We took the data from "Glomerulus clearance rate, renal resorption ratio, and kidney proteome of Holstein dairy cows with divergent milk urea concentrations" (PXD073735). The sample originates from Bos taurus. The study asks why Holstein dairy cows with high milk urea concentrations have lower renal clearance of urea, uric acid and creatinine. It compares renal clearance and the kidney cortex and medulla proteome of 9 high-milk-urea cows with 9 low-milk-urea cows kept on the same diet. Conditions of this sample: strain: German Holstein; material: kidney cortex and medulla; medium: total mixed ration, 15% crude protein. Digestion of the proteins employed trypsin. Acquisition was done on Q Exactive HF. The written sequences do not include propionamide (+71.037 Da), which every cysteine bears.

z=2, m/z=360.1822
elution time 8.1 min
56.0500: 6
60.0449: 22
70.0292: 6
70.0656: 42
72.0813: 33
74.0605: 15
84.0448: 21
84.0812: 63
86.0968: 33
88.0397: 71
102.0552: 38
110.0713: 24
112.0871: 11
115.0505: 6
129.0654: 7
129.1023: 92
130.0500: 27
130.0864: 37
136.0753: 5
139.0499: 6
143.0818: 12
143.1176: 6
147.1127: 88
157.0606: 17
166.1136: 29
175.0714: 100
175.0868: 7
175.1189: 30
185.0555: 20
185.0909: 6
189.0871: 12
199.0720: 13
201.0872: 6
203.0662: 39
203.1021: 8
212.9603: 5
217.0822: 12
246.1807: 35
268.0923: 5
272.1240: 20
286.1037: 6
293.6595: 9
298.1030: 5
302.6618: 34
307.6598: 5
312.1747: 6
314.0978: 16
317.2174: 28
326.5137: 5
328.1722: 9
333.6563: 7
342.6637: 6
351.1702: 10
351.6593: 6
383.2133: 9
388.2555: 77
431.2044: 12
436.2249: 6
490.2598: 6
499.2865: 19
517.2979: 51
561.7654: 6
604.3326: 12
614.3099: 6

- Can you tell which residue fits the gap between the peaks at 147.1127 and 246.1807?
  A gap of 99.0680 fits valine (V), residue mass 99.0684.

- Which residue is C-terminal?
  Residue: lysine (K).

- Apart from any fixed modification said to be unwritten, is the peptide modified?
  No.

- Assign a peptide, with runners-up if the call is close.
  #1 DSEAAVK [99%]

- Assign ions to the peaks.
  147.1127 -> y1; 246.1807 -> y2; 317.2174 -> y3; 388.2555 -> y4; 517.2979 -> y5; 604.3326 -> y6; 203.0662 -> b2; 129.1023 -> y1-H2O; 130.0864 -> y1-NH3; 499.2865 -> y5-H2O; 185.0555 -> b2-H2O; 314.0978 -> b3-H2O; 88.0397 -> a1; 175.0714 -> a2; 143.0818 -> AA internal; 189.0871 -> SE-CO internal; 199.0720 -> SE-H2O internal; 201.0872 -> EA internal; 217.0822 -> SE internal; 272.1240 -> EAA internal; 60.0449 -> S immonium; 72.0813 -> V immonium; 84.0448 -> E-H2O immonium; 84.0812 -> K-NH3 immonium; 102.0552 -> E immonium